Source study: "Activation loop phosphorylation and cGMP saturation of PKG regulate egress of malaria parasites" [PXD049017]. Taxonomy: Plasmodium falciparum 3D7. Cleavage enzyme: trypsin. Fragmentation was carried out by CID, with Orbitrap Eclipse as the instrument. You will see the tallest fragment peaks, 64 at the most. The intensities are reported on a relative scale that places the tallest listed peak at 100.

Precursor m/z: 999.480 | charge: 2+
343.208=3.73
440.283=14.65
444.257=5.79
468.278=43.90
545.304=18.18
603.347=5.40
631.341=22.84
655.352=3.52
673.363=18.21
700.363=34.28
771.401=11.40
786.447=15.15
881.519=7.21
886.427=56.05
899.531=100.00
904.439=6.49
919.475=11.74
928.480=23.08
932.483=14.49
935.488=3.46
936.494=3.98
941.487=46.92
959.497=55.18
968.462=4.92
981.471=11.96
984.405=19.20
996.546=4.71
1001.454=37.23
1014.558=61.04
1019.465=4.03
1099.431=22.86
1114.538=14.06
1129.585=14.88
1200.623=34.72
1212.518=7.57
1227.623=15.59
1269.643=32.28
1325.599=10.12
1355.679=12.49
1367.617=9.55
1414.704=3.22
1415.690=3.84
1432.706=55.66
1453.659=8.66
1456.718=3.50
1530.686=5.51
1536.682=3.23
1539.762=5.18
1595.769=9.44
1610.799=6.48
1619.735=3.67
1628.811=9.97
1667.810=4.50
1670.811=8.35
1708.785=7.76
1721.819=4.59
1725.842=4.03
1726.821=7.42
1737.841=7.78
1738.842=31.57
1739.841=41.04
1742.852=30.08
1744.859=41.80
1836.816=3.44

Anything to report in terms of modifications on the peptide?
Yes, a TMTpro tag on the N-terminus and phosphorylation on S3.

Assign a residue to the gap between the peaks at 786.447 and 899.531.
Subtraction gives 113.084, which matches the residue mass of leucine or isoleucine (L/I) (113.084).

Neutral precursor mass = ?
The m/z less the proton mass (1.00728), all multiplied by 2, is 1996.945 Da.

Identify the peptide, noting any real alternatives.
{"[TMTpro]-YYS[Phospho]ADDLLQTTAPR": "firm"}

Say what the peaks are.
343.21 y3, 440.28 a1, 444.26 y4, 468.28 b1, 545.30 y5, 603.35 a2, 631.34 b2, 655.35 y6-H2O, 673.36 y6, 700.36 b3-H3PO4, 771.40 b4-H3PO4, 786.45 y7, 881.52 y8-H2O, 886.43 b5-H3PO4, 899.53 y8, 984.41 b5, 996.55 y9-H2O, 1001.45 b6-H3PO4, 1014.56 y9, 1099.43 b6, 1114.54 b7-H3PO4, 1129.59 y10, 1200.62 y11, 1212.52 b7, 1227.62 b8-H3PO4, 1269.64 y12-H3PO4, 1325.60 b8, 1355.68 b9-H3PO4, 1367.62 y12, 1432.71 y13-H3PO4, 1453.66 b9, 1456.72 b10-H3PO4, 1530.69 y13, 1536.68 b10-H2O, 1628.81 b12-H3PO4, 1708.79 b12-H2O

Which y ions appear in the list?
y3, y4, y5, y6, y7, y8, y9, y10, y11, y12 and y13.

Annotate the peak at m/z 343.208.
That peak, m/z 343.208, is y3: the last 3 residues (APR), charge 1+.

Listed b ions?
b1, b2, b5, b6, b7, b8 and b9.

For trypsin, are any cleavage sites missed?
No, none.